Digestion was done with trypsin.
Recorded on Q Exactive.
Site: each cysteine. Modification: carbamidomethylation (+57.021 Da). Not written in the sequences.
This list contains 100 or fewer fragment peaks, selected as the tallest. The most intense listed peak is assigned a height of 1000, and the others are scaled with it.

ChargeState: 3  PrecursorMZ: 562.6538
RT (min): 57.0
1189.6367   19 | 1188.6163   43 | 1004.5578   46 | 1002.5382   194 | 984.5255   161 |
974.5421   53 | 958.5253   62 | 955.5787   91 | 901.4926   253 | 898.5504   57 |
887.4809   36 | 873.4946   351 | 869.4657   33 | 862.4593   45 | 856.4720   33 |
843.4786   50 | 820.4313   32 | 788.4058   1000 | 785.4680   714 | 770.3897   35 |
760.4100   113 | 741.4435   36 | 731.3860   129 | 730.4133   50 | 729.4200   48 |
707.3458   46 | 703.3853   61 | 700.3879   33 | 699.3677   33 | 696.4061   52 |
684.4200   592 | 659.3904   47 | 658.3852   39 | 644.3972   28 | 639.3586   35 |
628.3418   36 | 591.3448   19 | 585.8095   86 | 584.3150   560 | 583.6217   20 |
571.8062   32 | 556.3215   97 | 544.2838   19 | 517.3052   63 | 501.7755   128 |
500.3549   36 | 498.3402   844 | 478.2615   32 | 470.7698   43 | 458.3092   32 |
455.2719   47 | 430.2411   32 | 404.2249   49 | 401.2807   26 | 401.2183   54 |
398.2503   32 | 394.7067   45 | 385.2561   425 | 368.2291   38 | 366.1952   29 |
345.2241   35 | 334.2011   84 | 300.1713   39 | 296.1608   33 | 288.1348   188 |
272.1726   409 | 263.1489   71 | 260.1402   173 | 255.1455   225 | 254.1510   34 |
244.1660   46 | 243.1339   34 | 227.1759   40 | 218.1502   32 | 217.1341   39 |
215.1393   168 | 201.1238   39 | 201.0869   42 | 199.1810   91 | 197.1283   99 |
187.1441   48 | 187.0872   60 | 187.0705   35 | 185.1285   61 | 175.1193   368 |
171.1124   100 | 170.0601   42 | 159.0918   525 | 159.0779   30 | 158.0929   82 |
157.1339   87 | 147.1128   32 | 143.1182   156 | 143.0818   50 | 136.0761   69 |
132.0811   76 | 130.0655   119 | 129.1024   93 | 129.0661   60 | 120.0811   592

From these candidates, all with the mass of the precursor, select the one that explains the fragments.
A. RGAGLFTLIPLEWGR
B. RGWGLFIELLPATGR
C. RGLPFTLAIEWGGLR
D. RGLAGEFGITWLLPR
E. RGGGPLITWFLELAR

D
Ion matches (b and y): 3 for A, 3 for B, 4 for C, 19 for D and 1 for E.

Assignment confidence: secure
Identified fragments: 788.4058 = b8, 498.3402 = y4, 785.4680 = y6, 120.0811 = immonium F, 684.4200 = y5, 584.3150 = b6, 159.0918 = immonium W, 385.2561 = y3, 272.1726 = y2, 175.1193 = y1, 873.4946 = a9, 901.4926 = b9, 255.1455 = y2-NH3, 1002.5382 = b10, 288.1348 = int TW, 260.1402 = int TW-CO, 215.1393 = int IT, 984.5255 = b10-H2O, 143.1182 = int GL-CO, 731.3860 = b7, 501.7755 = b10^2, 760.4100 = a8, 171.1124 = int GL, 197.1283 = int IT-H2O, 556.3215 = a6, 955.5787 = y8, 199.1810 = int LL-CO, 157.1339 = int LA-CO, 585.8095 = b11-H2O^2, 334.2011 = y5-NH3^2, 158.0929 = y1-NH3, 185.1285 = int LA, 703.3853 = a7, 129.0661 = int AG, 898.5504 = y7, 401.2183 = int ITW, 974.5421 = a10, 843.4786 = parent^2, 187.1441 = int IT-CO, 455.2719 = b5, 394.7067 = b8^2, 1188.6163 = b11, 227.1759 = int LL, 300.1713 = int WL, 368.2291 = y3-NH3, 770.3897 = b8-H2O, 187.0705 = int GE, 398.2503 = b4, 159.0779 = int GE-CO, 366.1952 = b7^2
Apparently also in the isolation window: AAAAADLVLAIYNPASR [z=3] - 143.0818 = b2, 430.2411 = y4, 544.2838 = y5, 707.3458 = y6, 820.4313 = y7, 1004.5578 = y9